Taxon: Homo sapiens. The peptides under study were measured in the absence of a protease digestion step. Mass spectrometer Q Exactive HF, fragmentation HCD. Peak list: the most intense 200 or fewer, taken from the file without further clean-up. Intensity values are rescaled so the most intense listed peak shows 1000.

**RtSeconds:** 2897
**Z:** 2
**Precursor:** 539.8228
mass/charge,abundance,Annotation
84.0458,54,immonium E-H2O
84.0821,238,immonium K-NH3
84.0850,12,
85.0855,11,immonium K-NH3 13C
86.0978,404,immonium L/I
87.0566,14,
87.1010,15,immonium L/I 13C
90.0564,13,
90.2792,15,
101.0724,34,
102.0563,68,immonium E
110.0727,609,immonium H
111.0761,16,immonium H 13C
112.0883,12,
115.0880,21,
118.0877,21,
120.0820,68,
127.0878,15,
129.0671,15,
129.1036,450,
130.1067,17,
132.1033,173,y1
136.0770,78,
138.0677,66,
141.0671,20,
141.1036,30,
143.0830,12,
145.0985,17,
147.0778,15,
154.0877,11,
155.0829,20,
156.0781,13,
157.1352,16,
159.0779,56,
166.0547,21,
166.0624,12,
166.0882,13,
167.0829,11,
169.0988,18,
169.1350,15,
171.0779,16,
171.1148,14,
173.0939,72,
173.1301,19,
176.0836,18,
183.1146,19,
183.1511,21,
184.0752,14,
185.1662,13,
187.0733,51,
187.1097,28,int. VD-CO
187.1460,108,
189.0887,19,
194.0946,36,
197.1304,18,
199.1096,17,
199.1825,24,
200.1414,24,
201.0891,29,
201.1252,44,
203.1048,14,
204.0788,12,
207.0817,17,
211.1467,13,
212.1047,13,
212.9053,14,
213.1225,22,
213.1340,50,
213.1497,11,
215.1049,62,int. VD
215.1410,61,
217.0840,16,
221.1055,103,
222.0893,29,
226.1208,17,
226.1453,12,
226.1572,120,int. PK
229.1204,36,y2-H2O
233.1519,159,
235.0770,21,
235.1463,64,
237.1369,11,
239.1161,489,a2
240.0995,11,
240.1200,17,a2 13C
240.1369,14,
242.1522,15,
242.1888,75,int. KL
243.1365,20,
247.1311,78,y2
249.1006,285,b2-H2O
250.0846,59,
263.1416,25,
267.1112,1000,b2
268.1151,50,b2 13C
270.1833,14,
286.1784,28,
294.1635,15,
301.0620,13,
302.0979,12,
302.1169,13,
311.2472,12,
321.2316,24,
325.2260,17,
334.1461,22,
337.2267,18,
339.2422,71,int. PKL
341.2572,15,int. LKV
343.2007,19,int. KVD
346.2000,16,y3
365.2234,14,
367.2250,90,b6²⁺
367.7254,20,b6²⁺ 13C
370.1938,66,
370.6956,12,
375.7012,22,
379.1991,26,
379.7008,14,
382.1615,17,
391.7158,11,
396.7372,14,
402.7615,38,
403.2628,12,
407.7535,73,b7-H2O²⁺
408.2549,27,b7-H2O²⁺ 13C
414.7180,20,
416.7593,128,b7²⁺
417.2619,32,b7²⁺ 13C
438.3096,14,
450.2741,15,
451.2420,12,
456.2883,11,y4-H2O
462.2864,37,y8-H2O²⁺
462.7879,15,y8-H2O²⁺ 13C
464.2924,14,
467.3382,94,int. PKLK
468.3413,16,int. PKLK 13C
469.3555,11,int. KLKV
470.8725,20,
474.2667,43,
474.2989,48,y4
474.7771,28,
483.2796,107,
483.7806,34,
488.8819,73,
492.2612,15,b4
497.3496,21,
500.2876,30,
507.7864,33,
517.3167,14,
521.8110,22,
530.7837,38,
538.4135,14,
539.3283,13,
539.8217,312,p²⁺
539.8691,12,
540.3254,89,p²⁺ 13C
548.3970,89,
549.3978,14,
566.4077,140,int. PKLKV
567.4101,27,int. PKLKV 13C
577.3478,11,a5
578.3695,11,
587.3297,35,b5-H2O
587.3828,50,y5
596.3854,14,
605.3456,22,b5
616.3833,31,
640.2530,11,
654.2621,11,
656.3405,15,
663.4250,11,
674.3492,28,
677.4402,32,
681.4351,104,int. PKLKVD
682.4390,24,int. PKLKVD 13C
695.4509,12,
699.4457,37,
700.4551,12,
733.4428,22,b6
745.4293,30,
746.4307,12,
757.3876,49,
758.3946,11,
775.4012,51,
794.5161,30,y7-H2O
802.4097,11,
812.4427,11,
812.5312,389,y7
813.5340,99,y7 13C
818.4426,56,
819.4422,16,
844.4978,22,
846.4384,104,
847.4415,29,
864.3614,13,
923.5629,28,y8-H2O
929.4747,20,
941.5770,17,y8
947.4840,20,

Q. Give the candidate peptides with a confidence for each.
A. HEPKLKVDL (confident, 99%)

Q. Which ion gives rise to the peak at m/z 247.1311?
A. Peak m/z 247.1311 -> y2: the last 2 residues (DL), charge 1+.

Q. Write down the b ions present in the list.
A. b2, b4, b5, b6 and b7.

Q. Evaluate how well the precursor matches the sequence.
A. The deviation from the calculated m/z of 539.8164 is +11.9 ppm.

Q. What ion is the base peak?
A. It is b2 at m/z 267.1112: the first 2 residues (HE), charge 1+.